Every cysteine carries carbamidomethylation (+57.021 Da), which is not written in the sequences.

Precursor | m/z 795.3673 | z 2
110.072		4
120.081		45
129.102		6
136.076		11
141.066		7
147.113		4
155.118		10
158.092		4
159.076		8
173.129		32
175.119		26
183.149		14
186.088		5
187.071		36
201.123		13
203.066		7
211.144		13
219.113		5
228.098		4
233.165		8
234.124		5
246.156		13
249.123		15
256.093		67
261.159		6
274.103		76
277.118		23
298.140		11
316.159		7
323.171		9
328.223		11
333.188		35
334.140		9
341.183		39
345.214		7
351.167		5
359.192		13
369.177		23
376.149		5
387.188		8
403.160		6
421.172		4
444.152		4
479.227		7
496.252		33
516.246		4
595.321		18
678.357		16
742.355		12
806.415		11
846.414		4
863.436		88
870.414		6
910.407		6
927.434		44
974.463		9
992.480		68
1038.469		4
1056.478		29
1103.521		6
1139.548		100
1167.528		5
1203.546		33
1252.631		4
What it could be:
1. ADSIFEGQM(ox)VYSAR, high, 99%
Mods: oxidation on M9
Elemental formula: C68H104N18O24S
Matched intensity: 83%
Backbone bonds with an ion: 12 of 13
Residues the ladder does not order: A1-D2
Marked peaks:
110.072		4 = unassigned
120.081		45 = imm(F)
129.102		6 = unassigned
136.076		11 = imm(Y)
141.066		7 = unassigned
147.113		4 = unassigned
155.118		10 = unassigned
158.092		4 = y1-NH3
159.076		8 = a2
173.129		32 = int(SI-CO)
175.119		26 = y1
183.149		14 = unassigned
186.088		5 = int(GQ)
187.071		36 = b2
201.123		13 = int(SI)
203.066		7 = int(DS)
211.144		13 = unassigned
219.113		5 = unassigned
228.098		4 = unassigned
233.165		8 = int(IF-CO)
234.124		5 = unassigned
246.156		13 = y2
249.123		15 = int(FE-CO)
256.093		67 = b3-H2O
261.159		6 = int(IF)
274.103		76 = b3
277.118		23 = int(FE)
298.140		11 = unassigned
316.159		7 = y3-NH3
323.171		9 = unassigned
328.223		11 = unassigned
333.188		35 = y3
334.140		9 = int(FEG)
341.183		39 = unassigned
345.214		7 = unassigned
351.167		5 = unassigned
359.192		13 = a4
369.177		23 = b4-H2O
376.149		5 = unassigned
387.188		8 = b4
403.160		6 = unassigned
421.172		4 = unassigned
444.152		4 = unassigned
479.227		7 = y4-NH3
496.252		33 = y4
516.246		4 = b5-H2O
595.321		18 = y5
678.357		16 = y6-CH4SO
742.355		12 = y6
806.415		11 = y7-CH4SO
846.414		4 = unassigned
863.436		88 = y8-CH4SO
870.414		6 = y7
910.407		6 = y8-NH3
927.434		44 = y8
974.463		9 = unassigned
992.480		68 = y9-CH4SO
1038.469		4 = y9-H2O
1056.478		29 = y9
1103.521		6 = unassigned
1139.548		100 = y10-CH4SO
1167.528		5 = unassigned
1203.546		33 = y10
1252.631		4 = y11-CH4SO

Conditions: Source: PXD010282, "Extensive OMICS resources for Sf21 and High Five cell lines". Species listed for the study: Spodoptera frugiperda and Trichoplusia ni. Recorded for this sample: strain: Sf21; material: cells; extract: tryptic peptides, high pH reversed-phase prefractionated; method: MaxQuant Andromeda peak list, HCD FTMS. Digested with trypsin. Processing: isotope clusters collapsed and converted to charge 1; other peaks left as measured.